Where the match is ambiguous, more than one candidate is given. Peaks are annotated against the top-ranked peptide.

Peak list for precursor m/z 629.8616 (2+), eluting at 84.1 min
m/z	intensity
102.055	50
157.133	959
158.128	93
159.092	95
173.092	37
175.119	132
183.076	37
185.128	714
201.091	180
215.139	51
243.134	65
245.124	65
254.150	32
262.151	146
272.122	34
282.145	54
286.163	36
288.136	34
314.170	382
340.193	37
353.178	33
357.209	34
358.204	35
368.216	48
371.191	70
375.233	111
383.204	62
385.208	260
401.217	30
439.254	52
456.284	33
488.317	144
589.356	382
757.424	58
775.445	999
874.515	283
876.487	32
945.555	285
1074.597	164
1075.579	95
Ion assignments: {"y_1": 175.12, "y_2": 262.15, "y_3": 375.23, "y_4": 488.32, "y_6": 775.45, "y_7": 874.52, "y_8": 945.56, "y_9": 1074.60, "b_2": 185.13, "b_3": 314.17, "b_4": 385.21, "y_2-NH3": 245.12, "y_3-NH3": 358.20, "a_2": 157.13, "internal TL": 215.14, "internal LE": 243.13, "internal WT": 288.14, "internal WTL-H2O": 383.20, "internal WTL": 401.22, "immonium E": 102.06, "immonium W": 159.09}
Call: ALEAVWTLISR
Estimated confidence: 99%
Modified residues: none | Chemical formula: C58H95N15O16 | Error: +0.4 ppm | Share of listed intensity explained: 79% | Cleavages seen: 8 of 10 | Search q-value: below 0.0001 | From protein: Methionine--tRNA ligase (metG, P67580) | Residues: 421-431 | Species: Streptococcus pneumoniae | Stretches of unproven order: A1-L2, W6-T7

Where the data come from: Organisms in this study: Streptococcus pneumoniae TIGR4 and Streptococcus pneumoniae D39. Experimental condition: strain: TIGR4; genotype: wild type; material: cell lysate; extract: size-exclusion fractions 4-5, >10 kDa, SDS-PAGE band. Proteins were proteolysed with trypsin. Instrument used: Q Exactive HF.